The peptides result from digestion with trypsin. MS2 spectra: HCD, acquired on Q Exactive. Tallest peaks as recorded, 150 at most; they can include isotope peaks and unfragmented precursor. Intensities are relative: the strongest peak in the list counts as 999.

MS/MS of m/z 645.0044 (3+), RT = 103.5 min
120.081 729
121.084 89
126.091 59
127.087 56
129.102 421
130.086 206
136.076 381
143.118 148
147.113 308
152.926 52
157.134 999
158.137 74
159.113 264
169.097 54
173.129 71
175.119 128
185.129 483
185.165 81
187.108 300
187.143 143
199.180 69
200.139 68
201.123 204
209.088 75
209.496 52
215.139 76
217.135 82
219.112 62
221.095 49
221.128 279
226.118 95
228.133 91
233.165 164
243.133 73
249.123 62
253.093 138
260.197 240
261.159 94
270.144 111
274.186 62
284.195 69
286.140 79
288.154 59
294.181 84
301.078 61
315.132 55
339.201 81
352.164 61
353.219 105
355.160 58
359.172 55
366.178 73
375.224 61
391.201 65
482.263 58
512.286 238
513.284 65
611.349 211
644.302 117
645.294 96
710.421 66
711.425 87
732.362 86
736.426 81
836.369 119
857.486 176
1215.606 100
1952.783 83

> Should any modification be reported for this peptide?
None.

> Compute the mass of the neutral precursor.
It comes to 1931.991 Da, via (m/z − 1.00728) × 3.

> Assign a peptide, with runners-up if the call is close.
AIVSVTFDNEFVVHDIK (prob. 0.99)

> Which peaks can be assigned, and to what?
147.11 (y1), 260.20 (y2), 375.22 (y3), 512.29 (y4), 611.35 (y5), 710.42 (y6), 857.49 (y7), 1215.61 (y10), 732.36 (y12²⁺), 185.13 (b2), 284.20 (b3), 129.10 (y1-H2O), 130.09 (y1-NH3), 353.22 (b4-H2O), 157.13 (a2), 159.11 (int(VS-CO)), 169.10 (int(VS-H2O)), 173.13 (int(VT-CO)), 187.11 (int(VS)), 201.12 (int(VT)), 221.13 (int(TF-CO)), 249.12 (int(TF)), 253.09 (int(HD)), 270.14 (int(SVT-H2O)), 288.15 (int(SVT)), 352.16 (int(VHD)), 366.18 (int(HDI)), 120.08 (imm(F)), 121.08 (imm(F)+i), 158.14 (a2+i), 513.28 (y4+i)

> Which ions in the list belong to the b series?
b2 and b3.

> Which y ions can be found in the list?
y1, y2, y3, y4, y5, y6, y7, y10 and y12.

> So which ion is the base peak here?
Ion: a2. m/z: 157.134. Corresponds to the first 2 residues (AI), charge 1+, minus CO.

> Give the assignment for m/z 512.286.
The ion y4 gives the peak at m/z 512.286; it corresponds to the last 4 residues (HDIK), charge 1+.